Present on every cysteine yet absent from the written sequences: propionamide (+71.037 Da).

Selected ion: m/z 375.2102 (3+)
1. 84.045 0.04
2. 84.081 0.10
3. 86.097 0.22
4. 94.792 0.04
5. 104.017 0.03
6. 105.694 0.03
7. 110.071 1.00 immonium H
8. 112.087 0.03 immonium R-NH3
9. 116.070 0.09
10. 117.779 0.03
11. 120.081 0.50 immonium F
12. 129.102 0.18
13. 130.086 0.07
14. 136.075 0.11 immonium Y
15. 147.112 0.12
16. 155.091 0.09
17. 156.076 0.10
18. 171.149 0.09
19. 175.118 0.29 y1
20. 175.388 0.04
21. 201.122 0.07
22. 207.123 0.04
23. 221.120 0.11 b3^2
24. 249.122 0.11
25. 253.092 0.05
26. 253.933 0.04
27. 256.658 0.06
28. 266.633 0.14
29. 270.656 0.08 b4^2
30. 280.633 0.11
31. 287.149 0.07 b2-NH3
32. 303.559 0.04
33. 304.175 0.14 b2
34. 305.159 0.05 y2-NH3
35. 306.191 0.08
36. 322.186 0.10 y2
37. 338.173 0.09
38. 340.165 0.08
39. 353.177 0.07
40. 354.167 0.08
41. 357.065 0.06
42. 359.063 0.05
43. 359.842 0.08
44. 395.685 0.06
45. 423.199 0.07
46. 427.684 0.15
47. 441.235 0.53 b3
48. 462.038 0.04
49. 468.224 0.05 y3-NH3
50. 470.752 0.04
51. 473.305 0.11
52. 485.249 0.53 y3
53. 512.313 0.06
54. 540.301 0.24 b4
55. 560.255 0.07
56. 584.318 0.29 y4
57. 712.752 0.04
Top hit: FRHVVYFR (confidence 0.99)
Chemical formula: C55H78N16O10
Share of listed intensity explained: 57%
Cleavages seen: 6 of 7
Protein: Isochorismatase domain-containing protein 2 (ISOC2, Q32KX0)
Residues: 27-34
Taxon: Bos taurus

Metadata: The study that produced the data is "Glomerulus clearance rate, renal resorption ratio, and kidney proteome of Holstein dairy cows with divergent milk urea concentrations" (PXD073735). In terms of species, the sample is from Bos taurus. The sample: strain: German Holstein; material: kidney cortex and medulla; medium: total mixed ration, 15% crude protein. Digested with trypsin. What were the spectra measured on? Q Exactive HF.